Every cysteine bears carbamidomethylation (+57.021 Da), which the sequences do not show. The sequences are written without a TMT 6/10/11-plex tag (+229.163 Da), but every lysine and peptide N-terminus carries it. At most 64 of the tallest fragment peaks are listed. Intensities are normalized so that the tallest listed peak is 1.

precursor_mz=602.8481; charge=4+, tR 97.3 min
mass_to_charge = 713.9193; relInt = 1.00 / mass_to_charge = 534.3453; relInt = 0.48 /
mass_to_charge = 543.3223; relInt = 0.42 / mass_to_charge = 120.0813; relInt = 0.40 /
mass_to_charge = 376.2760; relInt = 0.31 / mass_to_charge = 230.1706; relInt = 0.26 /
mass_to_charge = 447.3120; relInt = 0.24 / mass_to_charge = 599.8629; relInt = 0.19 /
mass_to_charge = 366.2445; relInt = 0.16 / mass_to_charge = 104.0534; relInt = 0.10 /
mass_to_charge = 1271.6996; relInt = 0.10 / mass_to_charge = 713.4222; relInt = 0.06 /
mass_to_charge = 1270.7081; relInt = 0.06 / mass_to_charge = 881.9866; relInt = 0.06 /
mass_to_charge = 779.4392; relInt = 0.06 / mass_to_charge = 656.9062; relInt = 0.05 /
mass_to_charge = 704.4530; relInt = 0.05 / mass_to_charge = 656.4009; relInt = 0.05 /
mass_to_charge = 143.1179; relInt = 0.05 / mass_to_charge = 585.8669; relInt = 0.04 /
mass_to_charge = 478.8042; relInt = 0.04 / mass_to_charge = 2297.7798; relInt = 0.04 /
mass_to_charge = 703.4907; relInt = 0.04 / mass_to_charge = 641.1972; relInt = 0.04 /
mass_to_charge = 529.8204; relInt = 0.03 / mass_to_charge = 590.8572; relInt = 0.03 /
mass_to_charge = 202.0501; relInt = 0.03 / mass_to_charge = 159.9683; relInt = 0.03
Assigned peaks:
Imm-M	104.0534
Imm-F	120.0813
intact tag	230.1706
b3^2	366.2445
y1	376.2760
y2	447.3120
b5^2	478.8042
y3	534.3453
b6^2	543.3223
b7-H2O^2	590.8572
b7^2	599.8629
b8^2	656.4009
b8^2 M+1	656.9062
a3	703.4907
y5	704.4530
b9^2	713.9193
b10^2	779.4392
Proposed sequence: SGKPQELLDMFGISAK
Probability: 0.99
PTMs: only the fixed ones; Chemical formula: C100[13C]12H185N22[15N]3O30S; Mass error: -5.0 ppm; Share of listed intensity explained: 88%; Bonds covered: 11 of 15; Precursor neutral mass: 2407.363 Da

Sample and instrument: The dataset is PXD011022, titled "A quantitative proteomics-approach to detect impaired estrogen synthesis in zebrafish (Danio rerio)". Sample origin: Danio rerio. Proteins were proteolysed with trypsin. Mass spectrometer: Q Exactive.